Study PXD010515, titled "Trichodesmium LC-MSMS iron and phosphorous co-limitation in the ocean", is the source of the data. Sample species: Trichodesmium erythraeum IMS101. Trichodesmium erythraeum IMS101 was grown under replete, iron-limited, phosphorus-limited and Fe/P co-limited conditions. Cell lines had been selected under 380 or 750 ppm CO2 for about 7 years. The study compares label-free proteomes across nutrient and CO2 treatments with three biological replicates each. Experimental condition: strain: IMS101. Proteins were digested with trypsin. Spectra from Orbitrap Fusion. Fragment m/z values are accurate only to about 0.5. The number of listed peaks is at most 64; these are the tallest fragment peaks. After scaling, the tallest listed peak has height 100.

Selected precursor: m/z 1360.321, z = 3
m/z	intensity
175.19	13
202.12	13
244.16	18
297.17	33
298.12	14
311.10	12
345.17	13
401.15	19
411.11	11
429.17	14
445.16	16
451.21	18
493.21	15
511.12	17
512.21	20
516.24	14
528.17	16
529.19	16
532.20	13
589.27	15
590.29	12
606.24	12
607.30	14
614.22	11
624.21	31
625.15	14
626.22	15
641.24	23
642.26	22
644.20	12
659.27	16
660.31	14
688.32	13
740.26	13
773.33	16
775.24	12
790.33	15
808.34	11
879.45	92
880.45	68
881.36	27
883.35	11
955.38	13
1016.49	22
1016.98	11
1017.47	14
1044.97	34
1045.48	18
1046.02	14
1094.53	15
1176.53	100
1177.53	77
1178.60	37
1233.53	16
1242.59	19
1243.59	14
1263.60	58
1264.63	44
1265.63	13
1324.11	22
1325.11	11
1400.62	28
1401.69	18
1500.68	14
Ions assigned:
  175.19 y1
  202.12 b2
  445.16 b4
  451.21 y3
  528.17 b5-H2O
  529.19 b5-NH3
  624.21 b11^2
  641.24 b6-H2O
  659.27 b6
  773.33 b7-NH3
  790.33 b7
  879.45 y7
  1044.97 y19^2
  1094.53 y20^2
  1176.53 y10
  1177.53 y10+i
  1242.59 y23^2
  1263.60 y11
  1264.63 y11+i
  1324.11 y24^2
  1400.62 y12
  1401.69 y12+i
  1500.68 b28^2
Peptide: SNNETLMQLTDADYPAQVGPGVYDVHSPSIPTTEYLR (0.90)
Chemical formula: C178H272N46O62S | Bond coverage: 16 of 36 | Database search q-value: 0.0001 | Measured neutral mass: 4077.941 Da | Order not shown by the fragments: S1-N2, N3-E4, T5-L6, Q8-D11, A12-D13, P15-Q17, G19-V25, S29-I30, P31-E34, Y35-L36